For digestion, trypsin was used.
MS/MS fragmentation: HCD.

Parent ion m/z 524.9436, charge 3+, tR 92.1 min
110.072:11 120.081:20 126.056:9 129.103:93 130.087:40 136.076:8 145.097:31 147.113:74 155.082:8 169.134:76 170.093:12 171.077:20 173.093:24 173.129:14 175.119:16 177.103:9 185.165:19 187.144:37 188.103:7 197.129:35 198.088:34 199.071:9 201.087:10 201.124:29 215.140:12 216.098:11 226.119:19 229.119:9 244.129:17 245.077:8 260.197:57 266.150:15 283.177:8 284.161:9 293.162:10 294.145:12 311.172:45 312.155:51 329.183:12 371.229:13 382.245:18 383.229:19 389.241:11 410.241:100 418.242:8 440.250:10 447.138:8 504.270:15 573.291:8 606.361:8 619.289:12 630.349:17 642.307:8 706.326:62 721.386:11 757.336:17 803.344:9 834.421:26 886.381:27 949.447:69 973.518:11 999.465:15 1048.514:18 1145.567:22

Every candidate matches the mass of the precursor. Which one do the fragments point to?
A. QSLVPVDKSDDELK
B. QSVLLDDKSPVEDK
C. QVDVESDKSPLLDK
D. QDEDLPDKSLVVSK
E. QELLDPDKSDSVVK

A
Matched ions (b and y): 13 for A, 4 for B, 1 for C, 1 for D and 2 for E.

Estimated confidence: confident
Peak identities: 129.103 is y1-H2O | 130.087 is y1-NH3 | 147.113 is y1 | 169.134 is int. VP-CO | 173.129 is int. SL-CO | 188.103 is a2 | 197.129 is int. VP | 198.088 is b2-H2O | 199.071 is b2-NH3 | 201.124 is int. SL | 216.098 is b2 | 244.129 is int. DK | 245.077 is int. DE | 260.197 is y2 | 311.172 is b3-H2O | 312.155 is b3-NH3 | 329.183 is b3 | 371.229 is y3-H2O | 389.241 is y3 | 410.241 is b4-H2O | 440.250 is int. PVDK | 447.138 is int. SDDE | 504.270 is y4 | 573.291 is y10^2+ | 606.361 is b6-H2O | 619.289 is y5 | 642.307 is int. PVDKSD | 706.326 is y6 | 721.386 is b7-H2O | 834.421 is y7 | 949.447 is y8 | 1048.514 is y9 | 1145.567 is y10